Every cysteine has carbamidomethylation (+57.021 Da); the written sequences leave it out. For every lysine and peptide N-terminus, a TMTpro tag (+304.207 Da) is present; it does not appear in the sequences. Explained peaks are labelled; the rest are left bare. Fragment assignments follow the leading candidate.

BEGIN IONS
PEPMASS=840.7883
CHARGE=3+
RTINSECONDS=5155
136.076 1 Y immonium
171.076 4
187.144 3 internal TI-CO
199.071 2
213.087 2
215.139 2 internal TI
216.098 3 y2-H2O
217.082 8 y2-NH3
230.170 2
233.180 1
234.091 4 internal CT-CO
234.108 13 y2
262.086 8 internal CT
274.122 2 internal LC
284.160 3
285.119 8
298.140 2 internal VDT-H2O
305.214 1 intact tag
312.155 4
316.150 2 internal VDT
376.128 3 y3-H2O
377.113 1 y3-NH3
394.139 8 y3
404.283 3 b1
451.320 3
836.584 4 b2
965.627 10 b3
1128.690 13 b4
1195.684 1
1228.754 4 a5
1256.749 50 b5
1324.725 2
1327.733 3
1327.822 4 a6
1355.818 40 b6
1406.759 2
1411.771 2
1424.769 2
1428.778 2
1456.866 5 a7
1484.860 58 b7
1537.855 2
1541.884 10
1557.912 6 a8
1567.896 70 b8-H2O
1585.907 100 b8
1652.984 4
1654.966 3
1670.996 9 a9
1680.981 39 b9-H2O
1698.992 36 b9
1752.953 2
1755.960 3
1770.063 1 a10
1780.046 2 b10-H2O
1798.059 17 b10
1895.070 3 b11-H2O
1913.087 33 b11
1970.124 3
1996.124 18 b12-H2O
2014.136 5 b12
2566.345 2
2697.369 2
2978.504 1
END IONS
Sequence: VKEYQVETIVDTLCTN, 0.99
Calculated monoisotopic mass: 2519.3438 Da
Bonds covered: 14 of 15
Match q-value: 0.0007
From protein: Cullin-associated NEDD8-dissociated protein 1 (Cand1, P97536)
Measured neutral mass: 2519.343 Da
Cleavage: one end was not made by the enzyme

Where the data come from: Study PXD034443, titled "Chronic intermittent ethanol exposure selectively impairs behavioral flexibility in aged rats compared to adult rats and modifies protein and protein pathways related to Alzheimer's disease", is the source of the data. The biological source of the sample is Rattus norvegicus. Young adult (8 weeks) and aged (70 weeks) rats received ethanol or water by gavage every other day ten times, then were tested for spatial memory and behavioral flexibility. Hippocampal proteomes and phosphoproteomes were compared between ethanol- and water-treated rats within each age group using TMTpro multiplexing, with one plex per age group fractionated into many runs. Conditions of this sample: material: hippocampus; time: aged (70 weeks old at start); tmt mix: ethanol gavage and water gavage rats; fraction: 2. Proteolytic enzyme: trypsin. Note that the instrument was Q Exactive HF.